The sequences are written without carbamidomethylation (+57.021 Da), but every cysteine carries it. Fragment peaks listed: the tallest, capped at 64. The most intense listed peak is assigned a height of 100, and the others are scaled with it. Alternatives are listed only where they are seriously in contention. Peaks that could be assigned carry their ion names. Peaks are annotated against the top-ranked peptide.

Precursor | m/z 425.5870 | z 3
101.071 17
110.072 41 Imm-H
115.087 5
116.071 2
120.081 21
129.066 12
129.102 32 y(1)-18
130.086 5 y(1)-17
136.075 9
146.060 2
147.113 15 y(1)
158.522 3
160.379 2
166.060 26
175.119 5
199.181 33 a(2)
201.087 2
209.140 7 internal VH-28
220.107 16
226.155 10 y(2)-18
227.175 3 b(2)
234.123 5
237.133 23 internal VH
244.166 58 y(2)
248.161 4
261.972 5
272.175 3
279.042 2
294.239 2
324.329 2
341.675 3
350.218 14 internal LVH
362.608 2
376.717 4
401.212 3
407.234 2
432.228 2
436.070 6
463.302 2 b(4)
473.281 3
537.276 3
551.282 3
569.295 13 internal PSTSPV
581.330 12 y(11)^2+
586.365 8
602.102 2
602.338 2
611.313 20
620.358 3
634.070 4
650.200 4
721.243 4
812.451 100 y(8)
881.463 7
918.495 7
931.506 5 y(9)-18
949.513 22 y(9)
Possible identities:
  LLVHPSTSPVPK, probability 0.99
PTMs: none
Molecular formula: C59H99N15O16
Calculated monoisotopic mass: 1273.7394 Da
Precursor error: -0.2 ppm
Matched intensity: 62%
Cleavages seen: 6 of 11
Taxon: Escherichia coli

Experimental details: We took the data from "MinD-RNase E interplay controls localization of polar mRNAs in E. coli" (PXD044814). Sample species: Escherichia coli. Sample details: strain: chi1488 (minicell-producing); material: minicells (cell poles); extract: anti-GFP pull-down of MS2-GFP-bound RNA, on-bead tryptic digest. The enzyme used for digestion was trypsin. Instrument for these spectra: Q Exactive Plus. Charge deconvolution was applied to those fragments whose charge was readable.